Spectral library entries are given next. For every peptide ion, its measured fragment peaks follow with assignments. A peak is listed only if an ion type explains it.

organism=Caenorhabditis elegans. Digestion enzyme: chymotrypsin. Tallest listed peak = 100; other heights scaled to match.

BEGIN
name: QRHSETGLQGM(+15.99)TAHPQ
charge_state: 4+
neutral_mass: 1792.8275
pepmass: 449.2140
796.37   100 b7
244.13   86 y2
778.36   50 b7-H2O
909.45   25 b8
881.46   25 a8
553.27   18 y5
452.23   16 y4
422.23   14 b3
147.08   13 y1
638.30   11 b5
226.12   10 y2-H2O
361.17   10 b6-H2O^2
END
Certainty: 99%

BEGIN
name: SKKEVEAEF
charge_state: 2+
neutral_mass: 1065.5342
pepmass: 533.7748
166.09   100 y1
277.12   65 y2-H2O
120.08   58 immonium F
772.42   35 b7
201.09   28 int EA
901.46   22 b8
701.38   21 b6
473.27   20 b4
744.43   19 a7
102.05   19 immonium E
173.09   17 int EA-CO
572.34   17 b5
216.13   15 b2
754.41   13 b7-H2O
455.26   12 b4-H2O
873.47   12 a8
683.37   11 b6-H2O
229.12   8 int EV
201.12   8 int EV-CO
883.45   7 b8-H2O
851.42   7 y7
357.21   7 int KEV
344.23   6 b3
486.26   6 int KEVE
END
Certainty: 99%